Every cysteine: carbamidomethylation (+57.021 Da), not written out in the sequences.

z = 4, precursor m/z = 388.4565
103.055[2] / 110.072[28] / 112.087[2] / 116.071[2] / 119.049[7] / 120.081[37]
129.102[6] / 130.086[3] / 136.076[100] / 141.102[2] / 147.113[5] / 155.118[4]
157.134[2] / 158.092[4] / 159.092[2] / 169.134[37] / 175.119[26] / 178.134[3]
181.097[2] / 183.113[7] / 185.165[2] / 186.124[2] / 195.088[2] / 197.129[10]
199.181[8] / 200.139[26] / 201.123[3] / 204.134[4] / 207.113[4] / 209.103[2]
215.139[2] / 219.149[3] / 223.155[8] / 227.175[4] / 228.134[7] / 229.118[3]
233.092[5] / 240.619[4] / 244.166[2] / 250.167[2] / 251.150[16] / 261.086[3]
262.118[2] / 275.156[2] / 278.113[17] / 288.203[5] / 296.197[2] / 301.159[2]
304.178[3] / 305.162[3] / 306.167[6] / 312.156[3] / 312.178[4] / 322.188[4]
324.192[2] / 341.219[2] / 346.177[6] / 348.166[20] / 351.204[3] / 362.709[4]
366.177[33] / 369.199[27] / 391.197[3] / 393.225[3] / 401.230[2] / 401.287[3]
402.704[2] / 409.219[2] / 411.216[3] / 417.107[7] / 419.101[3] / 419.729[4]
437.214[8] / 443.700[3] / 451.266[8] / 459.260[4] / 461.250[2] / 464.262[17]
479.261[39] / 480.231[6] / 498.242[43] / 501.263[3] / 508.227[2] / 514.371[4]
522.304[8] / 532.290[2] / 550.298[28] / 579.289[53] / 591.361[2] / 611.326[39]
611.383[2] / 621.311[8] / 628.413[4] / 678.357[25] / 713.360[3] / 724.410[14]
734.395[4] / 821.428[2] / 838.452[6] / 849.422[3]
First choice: HLDLAYNLLEGHR, probability 99%
Monoisotopic mass: 1549.8001 Da; Error: -2.1 ppm; Matched intensity: 62%; Backbone bonds with an ion: 11 of 12; Protein: Serine/threonine-protein kinase 11-interacting protein (STK11IP, Q8N1F8); Residues: 258-270; Taxon: Homo sapiens; Measured neutral mass: 1549.797 Da; Order not shown by the fragments: H1-L2
Annotation: 110.072: immonium H; 112.087: immonium R-NH3; 136.076: immonium Y; 158.092: y1-NH3; 175.119: y1; 195.088: int GH; 199.181: int LL-CO; 200.139: int NL-CO; 201.123: int LD-CO; 223.155: a2; 227.175: int LL; 228.134: int NL; 229.118: int LD; 240.619: y4-H2O^2; 251.150: b2; 278.113: int YN; 306.167: y5^2; 312.178: y2; 341.219: int NLL; 348.166: b3-H2O; 362.709: y6^2; 366.177: b3; 369.199: y3; 391.197: int YNL; 411.216: y7-NH3^2; 419.729: y7^2; 437.214: int LEGH; 451.266: a4; 461.250: b4-H2O; 479.261: b4; 480.231: y4-H2O; 498.242: y4; 501.263: y8^2; 522.304: a5; 532.290: b5-H2O; 550.298: b5; 611.326: y5; 713.360: b6; 724.410: y6; 821.428: y7-NH3; 838.452: y7

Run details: Biological source: Homo sapiens. Sample details: material: kidney tissue; method: LC-MS/MS, Q Exactive HF. Protein cleavage by trypsin. The spectra were recorded with HCD fragmentation.